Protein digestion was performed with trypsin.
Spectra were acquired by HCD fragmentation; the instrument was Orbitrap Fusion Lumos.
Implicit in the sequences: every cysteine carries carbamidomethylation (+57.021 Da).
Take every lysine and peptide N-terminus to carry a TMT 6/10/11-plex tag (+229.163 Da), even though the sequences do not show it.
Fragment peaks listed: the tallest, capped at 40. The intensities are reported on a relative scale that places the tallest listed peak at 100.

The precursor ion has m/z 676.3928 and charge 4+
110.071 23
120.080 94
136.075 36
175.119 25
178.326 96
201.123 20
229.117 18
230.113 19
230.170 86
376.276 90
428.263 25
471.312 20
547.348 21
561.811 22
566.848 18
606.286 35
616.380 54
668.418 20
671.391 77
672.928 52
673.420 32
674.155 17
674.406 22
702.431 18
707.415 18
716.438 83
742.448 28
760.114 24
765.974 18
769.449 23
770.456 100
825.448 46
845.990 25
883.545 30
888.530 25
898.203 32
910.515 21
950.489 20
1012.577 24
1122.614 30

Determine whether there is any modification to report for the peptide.
No modification to report.

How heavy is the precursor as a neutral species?
M = (m/z − 1.00728) × 4 = 2701.542 Da.

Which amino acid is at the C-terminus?
Arginine, written R.

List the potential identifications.
LQAEVLECVSLVELTSLKGR (prob. 99%)

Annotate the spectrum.
175.119: y1+ | 230.170: whole tag | 471.312: b2+ | 566.848: y8++ | 616.380: y9++ | 671.391: b4+ | 672.928: y10++ | 716.438: y11++ | 765.974: y12++ | 770.456: b5+ | 845.990: y13++ | 883.545: b6+ | 910.515: y14++ | 1012.577: b7+

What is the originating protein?
Adenine phosphoribosyltransferase (APRT, P07741), residues 146 to 165.

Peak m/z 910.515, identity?
mz=910.515; ion=y14++; description=the last 14 residues (ECVSLVELTSLKGR), charge 2+